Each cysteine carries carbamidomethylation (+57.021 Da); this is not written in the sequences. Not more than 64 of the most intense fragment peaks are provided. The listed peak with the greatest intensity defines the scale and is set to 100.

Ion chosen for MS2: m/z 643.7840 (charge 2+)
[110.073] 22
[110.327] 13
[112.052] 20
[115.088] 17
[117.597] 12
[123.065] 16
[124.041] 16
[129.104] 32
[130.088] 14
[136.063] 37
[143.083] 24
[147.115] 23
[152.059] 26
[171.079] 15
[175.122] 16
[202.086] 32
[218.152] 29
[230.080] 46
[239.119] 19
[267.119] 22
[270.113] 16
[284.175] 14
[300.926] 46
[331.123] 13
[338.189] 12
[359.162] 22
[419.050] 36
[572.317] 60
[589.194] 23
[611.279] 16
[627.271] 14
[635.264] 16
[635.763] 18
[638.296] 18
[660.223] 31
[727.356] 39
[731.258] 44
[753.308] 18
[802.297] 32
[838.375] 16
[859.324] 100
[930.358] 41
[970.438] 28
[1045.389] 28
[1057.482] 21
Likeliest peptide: NDSNEWEQHK - 0.99
Modifications: none
Precursor mass error: +16.4 ppm
Matched intensity: 26%
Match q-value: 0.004
Stretches of unproven order: N1-D2, N4-E5, W6-Q8
Ion assignments:
110.073 → imm(H)
129.104 → y1-H2O
130.088 → y1-NH3
147.115 → y1
202.086 → a2
230.080 → b2
284.175 → y2
635.264 → prec-NH3++
635.763 → prec-NH3++ M+1
727.356 → y5
970.438 → y7
1057.482 → y8

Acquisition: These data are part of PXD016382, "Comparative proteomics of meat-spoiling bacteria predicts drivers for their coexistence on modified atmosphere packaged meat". Recorded for this sample: material: bacterial cells; medium: meat simulation medium; time: exponential growth phase. Peptides were generated by digestion with trypsin. Fragmentation by HCD; spectra measured on Q Exactive HF-X.